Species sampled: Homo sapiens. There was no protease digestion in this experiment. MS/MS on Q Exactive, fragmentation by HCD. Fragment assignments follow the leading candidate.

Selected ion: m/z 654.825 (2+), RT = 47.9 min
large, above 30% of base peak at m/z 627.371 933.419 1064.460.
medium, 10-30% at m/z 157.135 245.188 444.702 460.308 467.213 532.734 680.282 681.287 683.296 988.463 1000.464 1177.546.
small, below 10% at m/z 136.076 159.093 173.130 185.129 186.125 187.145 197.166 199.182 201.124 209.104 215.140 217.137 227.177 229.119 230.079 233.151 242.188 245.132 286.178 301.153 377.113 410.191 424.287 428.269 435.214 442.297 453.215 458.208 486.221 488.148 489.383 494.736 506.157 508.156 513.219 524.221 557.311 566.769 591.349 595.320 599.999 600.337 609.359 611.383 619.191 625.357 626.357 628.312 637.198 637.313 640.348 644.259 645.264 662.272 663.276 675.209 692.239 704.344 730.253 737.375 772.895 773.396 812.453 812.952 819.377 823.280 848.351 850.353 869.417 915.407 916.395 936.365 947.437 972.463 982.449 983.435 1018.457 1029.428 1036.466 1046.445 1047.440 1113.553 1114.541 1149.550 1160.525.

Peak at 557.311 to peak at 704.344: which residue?
The distance between the peaks is 147.033, which fits the residue mass of methionine (M) with oxidation, 147.035.

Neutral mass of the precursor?
Computed: 1307.635 Da. Method: (m/z − 1.00728) × 2.

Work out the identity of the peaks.
245.188 y2 | 242.188 b2 | 428.269 b3 | 557.311 b4 | 704.344 b5 | 819.377 b6 | 410.191 b6 2+ | 933.419 b7 | 467.213 b7 2+ | 1064.460 b8 | 532.734 b8 2+ | 1177.546 b9 | 227.177 y2-H2O | 640.348 b5-CH4SO | 869.417 b7-CH4SO | 915.407 b7-H2O | 916.395 b7-NH3 | 458.208 b7-H2O 2+ | 1000.464 b8-CH4SO | 1046.445 b8-H2O | 1047.440 b8-NH3 | 524.221 b8-NH3 2+ | 1113.553 b9-CH4SO | 1160.525 b9-NH3 | 1036.466 a8 | 1149.550 a9 | 217.137 internal ML-CO | 230.079 internal DN | 245.132 internal ML | 377.113 internal M[Oxidation]DN | 506.157 internal EM[Oxidation]DN | 508.156 internal M[Oxidation]DNM | 159.093 imm W

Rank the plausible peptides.
KLWEM[Oxidation]DNMLI (firm)